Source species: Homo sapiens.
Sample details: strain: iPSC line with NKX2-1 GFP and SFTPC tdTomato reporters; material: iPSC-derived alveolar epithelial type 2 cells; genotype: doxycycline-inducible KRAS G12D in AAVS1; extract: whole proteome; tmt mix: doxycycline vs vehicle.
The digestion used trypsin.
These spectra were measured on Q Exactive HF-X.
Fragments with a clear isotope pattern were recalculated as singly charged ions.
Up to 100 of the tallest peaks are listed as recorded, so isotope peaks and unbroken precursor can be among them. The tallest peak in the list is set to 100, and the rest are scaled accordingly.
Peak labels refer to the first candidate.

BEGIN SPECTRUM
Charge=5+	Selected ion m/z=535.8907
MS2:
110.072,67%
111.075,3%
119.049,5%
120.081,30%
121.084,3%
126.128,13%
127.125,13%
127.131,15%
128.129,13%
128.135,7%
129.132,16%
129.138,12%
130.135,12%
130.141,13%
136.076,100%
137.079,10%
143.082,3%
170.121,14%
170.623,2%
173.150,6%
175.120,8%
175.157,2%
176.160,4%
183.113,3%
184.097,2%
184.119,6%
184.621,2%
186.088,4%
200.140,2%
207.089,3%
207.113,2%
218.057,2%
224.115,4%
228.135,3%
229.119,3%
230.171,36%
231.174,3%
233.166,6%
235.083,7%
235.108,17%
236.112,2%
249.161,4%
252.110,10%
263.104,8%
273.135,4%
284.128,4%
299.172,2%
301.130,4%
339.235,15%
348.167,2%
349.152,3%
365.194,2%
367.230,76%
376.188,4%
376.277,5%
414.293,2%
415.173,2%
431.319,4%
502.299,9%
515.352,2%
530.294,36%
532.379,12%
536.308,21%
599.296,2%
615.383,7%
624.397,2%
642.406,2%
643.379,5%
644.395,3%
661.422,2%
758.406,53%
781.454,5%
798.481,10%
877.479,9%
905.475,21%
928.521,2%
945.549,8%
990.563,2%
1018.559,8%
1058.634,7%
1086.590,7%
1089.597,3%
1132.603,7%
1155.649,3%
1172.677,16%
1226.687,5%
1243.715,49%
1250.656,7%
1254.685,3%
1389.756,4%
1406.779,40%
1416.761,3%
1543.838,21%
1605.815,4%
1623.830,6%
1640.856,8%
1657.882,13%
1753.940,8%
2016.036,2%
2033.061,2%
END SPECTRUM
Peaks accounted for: 175.12 [y1 +R] | 532.38 [y2 +K[+229.1629]] | 661.42 [y3 +E] | 798.48 [y4 +H] | 945.55 [y5 +F] | 1058.63 [y6 +L] | 1172.68 [y7 +N] | 1243.72 [y8 +A] | 1406.78 [y9 +Y] | 1543.84 [y10 +H] | 1657.88 [y11 +N] | 2033.06 [y14 +DFI] | 367.23 [b1 +[+229.1629]-H] | 184.12 [b1 2+] | 530.29 [b2 +Y] | 643.38 [b3 +L] | 758.41 [b4 +D] | 905.48 [b5 +F] | 1018.56 [b6 +I] | 1132.60 [b7 +N] | 515.35 [y2-NH3] | 644.40 [y3-NH3] | 781.45 [y4-NH3] | 928.52 [y5-NH3] | 1155.65 [y7-NH3] | 1226.69 [y8-NH3] | 1389.76 [y9-NH3] | 1640.86 [y11-NH3] | 1753.94 [y12-NH3] | 877.48 [y12-NH3 2+] | 2016.04 [y14-NH3] | 339.24 [a1] | 502.30 [a2] | 615.38 [a3] | 990.56 [a6] | 186.09 [AN internal] | 200.14 [IN-CO internal] | 207.11 [YA-CO internal] | 224.12 [NH-CO internal] | 228.14 [IN internal] | 229.12 [LD internal] | 235.11 [YA internal] | 252.11 [NH internal] | 263.10 [DF internal] | 273.14 [HY-CO internal] | 299.17 [ANL internal] | 301.13 [HY internal] | 349.15 [YAN internal] | 365.19 [INH internal] | 376.19 [LDF internal] | 415.17 [NHY internal] | 110.07 [immonium H] | 120.08 [immonium F] | 136.08 [immonium Y] | 230.17 [tag ion] | 126.13 [tag reporter] | 127.13 [tag reporter] | 127.13 [tag reporter] | 128.13 [tag reporter] | 128.14 [tag reporter] | 129.13 [tag reporter] | 129.14 [tag reporter] | 130.14 [tag reporter] | 130.14 [tag reporter] | 111.08 [immonium H isotope] | 121.08 [immonium F isotope] | 137.08 [immonium Y isotope] | 184.62 [b1 2+ isotope] | 231.17 [tag ion isotope] | 236.11 [YA internal isotope]
Candidate peptides:
* [+229.1629]-HYLDFINHYANLFHEK[+229.1629]R, probability 99%
Mods: a TMT 6/10/11-plex tag on the N-terminus and a TMT 6/10/11-plex tag on K16; Molecular formula: C120[13C]8H185N31[15N]2O30; Calculated mass: 2674.4174 Da; Share of listed intensity explained: 87%; Bonds covered: 16 of 16; Protein: Cytoplasmic dynein 1 heavy chain 1 (DYNC1H1, Q14204); Residues: 3175-3191; Organism: Homo sapiens; Order not fixed by the main ion series: none